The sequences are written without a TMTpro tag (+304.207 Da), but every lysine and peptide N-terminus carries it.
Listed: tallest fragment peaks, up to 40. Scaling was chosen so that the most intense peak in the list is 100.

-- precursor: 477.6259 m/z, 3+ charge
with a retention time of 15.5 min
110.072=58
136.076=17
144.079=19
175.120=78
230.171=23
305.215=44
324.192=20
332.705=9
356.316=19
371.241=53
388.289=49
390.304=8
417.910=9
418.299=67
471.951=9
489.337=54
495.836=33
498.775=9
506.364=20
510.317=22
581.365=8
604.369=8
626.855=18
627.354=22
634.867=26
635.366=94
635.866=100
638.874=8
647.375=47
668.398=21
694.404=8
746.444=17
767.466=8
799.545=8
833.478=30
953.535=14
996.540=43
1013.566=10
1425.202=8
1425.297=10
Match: LYSVHRPVR
Est. probability: 99%
Mods: only the fixed ones
Bonds covered: 6 of 8
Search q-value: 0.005
Protein match: Microfibrillar-associated protein 5 (Mfap5, Q9QZJ6)
Position in protein: 85-93
Taxon: Mus musculus
Observed mass: 1429.856 Da
Order taken from the database: H5-R6, P7-V8
Fragment annotation:
175.120  y1
371.241  y3
332.705  y5^2
1013.566  y8
418.299  b1
581.365  b2
668.398  b3
767.466  b4
510.317  y4-NH3
647.375  y5-NH3
324.192  y5-NH3^2
746.444  y6-NH3
833.478  y7-NH3
996.540  y8-NH3
498.775  y8-NH3^2
390.304  a1
471.951  precursor-NH3^3
110.072  Imm-H
136.076  Imm-Y
305.215  tag ion

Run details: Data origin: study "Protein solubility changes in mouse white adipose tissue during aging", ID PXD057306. Organism(s): Mus musculus. Recorded for this sample: run type: fraction series; material: white adipose tissue; fraction: basic pH reverse phase fraction 40. The digest was prepared with trypsin. The instrument was Q Exactive HF, and the fragmentation method was HCD.